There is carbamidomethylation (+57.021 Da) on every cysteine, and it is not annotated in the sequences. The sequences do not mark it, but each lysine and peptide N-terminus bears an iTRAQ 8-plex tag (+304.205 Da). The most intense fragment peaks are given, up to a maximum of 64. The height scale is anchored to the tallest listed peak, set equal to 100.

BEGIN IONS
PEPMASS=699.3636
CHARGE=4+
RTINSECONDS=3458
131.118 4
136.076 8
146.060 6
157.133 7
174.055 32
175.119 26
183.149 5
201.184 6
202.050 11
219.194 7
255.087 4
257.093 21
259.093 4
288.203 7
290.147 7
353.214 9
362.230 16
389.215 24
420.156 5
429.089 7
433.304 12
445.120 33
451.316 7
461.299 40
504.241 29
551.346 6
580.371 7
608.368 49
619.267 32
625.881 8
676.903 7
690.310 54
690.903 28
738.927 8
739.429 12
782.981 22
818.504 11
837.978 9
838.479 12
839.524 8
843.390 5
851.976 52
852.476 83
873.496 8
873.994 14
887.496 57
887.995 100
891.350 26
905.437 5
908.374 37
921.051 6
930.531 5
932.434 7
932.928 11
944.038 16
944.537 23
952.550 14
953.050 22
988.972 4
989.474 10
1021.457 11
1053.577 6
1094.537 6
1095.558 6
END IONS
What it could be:
1. GVFPLLYREPPEAIW[+31.9898]ADDVDR, fairly confident
PTMs: dioxidation on W15
Calculated monoisotopic mass: 2793.4280 Da
Matched intensity: 68%
Cleavages seen: 16 of 20
Protein: Pyruvate kinase PKLR (Pklr, P12928)
Order not fixed by the main ion series: P4-L5, Y7-R8, E9-P10, P11-E12
Ion assignments: 887.995 [b13^2+ isotope], 852.476 [b12^2+ isotope], 887.496 [b13^2+], 690.310 [y6], 851.976 [b12^2+], 608.368 [b3], 461.299 [b2], 908.374 [y7], 619.267 [y5], 504.241 [y4], 891.350 [y7-17], 175.119 [y1], 389.215 [y3], 944.537 [b14^2+ isotope], 944.038 [b14^2+], 362.230 [b1], 739.429 [b10^2+ isotope], 433.304 [a2], 1021.457 [y8], 818.504 [b5], 932.928 [y15^2+ isotope], 989.474 [y16^2+ isotope], 738.927 [b10^2+], 136.076 [immonium Y], 625.881 [b8^2+], 290.147 [y2], 580.371 [a3], 932.434 [y15^2+], 988.972 [y16^2+]

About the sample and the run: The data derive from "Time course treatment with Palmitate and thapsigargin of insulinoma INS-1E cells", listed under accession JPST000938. Origin (species): Rattus rattus. Sample conditions: material: INS-1E insulinoma cells; strain: INS-1E. The digest was prepared with trypsin. Instrument: LTQ Orbitrap Velos, HCD.